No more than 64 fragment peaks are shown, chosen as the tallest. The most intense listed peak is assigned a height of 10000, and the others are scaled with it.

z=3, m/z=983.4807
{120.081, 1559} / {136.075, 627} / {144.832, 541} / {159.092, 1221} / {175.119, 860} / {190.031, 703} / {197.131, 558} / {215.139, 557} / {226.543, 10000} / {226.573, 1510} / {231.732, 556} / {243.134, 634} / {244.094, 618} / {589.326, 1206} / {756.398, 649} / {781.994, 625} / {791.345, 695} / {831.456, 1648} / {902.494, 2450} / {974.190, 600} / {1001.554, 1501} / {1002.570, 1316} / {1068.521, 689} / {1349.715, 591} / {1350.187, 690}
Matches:
1) LEEGVDIGDEGVEESFEIVAEISEVVR [fairly confident, 90%]
Modifications: none; Molecular formula: C127H202N30O50; Theoretical neutral mass: 2947.4186 Da; Matched intensity: 34%; Backbone bonds with an ion: 7 of 26; Precursor neutral mass: 2947.420 Da; Order not fixed by the main ion series: L1-E2, E3-G8, D9-I18, E21-I22, S23-V26
Peak identities:
120.081  immonium F
175.119  y1
215.139  a2
243.134  b2
589.326  y5
831.456  y7
902.494  y8
1001.554  y9
1068.521  y19²⁺

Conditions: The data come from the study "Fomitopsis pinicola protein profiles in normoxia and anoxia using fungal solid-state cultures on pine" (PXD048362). The sample was prepared from Fomitopsis pinicola. Enzymatic digestion was performed using trypsin. Acquisition was done on Orbitrap Exploris 480.